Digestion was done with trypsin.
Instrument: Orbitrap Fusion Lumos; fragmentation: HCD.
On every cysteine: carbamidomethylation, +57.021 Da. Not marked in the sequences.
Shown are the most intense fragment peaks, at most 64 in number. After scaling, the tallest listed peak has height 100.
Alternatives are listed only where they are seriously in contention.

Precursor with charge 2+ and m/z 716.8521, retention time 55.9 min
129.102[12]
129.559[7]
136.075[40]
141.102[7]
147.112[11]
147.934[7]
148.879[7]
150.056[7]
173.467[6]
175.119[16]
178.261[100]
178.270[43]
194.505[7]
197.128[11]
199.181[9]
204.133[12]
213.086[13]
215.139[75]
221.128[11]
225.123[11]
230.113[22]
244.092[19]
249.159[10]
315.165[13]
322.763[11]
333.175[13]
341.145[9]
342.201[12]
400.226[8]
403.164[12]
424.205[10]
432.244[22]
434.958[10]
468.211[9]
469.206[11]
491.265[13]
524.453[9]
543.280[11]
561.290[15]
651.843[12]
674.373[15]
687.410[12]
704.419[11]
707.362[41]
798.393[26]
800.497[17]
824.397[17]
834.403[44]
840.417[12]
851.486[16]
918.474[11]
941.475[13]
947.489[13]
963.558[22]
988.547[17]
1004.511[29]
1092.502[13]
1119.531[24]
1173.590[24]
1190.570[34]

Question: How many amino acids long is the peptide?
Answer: The peptide has 13 residues.

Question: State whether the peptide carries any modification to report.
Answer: No, none to report.

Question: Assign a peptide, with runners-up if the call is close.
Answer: EIADGLCLEVEGK
Confidence: secure
Also possible: nothing close

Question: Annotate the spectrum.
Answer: 129.10 y1-18, 147.11 y1, 204.13 y2, 215.14 a2, 225.12 b2-18, 244.09 internal-ADG, 315.17 y3-18, 333.18 y3, 342.20 internal-LEV, 403.16 internal-CLE, 432.24 y4, 468.21 b5-18, 543.28 y5-18, 561.29 y5, 674.37 y6, 834.40 y7, 947.49 y8, 1004.51 y9, 1119.53 y10, 1190.57 y11

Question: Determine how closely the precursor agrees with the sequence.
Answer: Calc. m/z 716.8530, error -1.3 ppm.

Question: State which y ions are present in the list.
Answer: y1, y2, y3, y4, y5, y6, y7, y8, y9, y10 and y11.

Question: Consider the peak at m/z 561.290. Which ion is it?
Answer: The ion y5 gives the peak at m/z 561.290; it corresponds to the last 5 residues (EVEGK), charge 1+.